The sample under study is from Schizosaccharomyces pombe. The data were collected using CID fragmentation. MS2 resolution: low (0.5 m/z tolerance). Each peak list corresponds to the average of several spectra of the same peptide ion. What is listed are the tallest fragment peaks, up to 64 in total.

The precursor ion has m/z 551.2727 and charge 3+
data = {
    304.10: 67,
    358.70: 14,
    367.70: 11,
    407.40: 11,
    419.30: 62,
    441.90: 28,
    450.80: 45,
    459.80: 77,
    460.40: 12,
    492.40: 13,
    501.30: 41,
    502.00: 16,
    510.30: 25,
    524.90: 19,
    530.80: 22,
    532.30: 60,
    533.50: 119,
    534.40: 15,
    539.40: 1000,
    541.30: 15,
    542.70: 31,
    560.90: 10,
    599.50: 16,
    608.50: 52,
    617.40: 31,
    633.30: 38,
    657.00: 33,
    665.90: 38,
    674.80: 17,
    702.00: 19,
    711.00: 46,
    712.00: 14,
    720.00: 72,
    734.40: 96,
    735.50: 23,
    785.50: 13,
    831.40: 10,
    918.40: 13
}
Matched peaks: 304.10 [y2], 419.30 [y3], 532.30 [y4], 633.30 [y5], 720.00 [y13++], 831.40 [b8], 510.30 [b10++], 617.40 [b12++], 711.00 [y13-H2O++], 501.30 [b10-H2O++], 608.50 [b12-H2O++], 665.90 [b13-H2O++], 734.40 [y6 or b7]
Potential peptides:
- NVNHPTAPSTTIDER | 99%
Mods: none
Formula: C68H110N22O26
Bond coverage: 6 of 14
Organism: Schizosaccharomyces pombe
Stretches of unproven order: N1-V2, N3-P8, S9-T10, E14-R15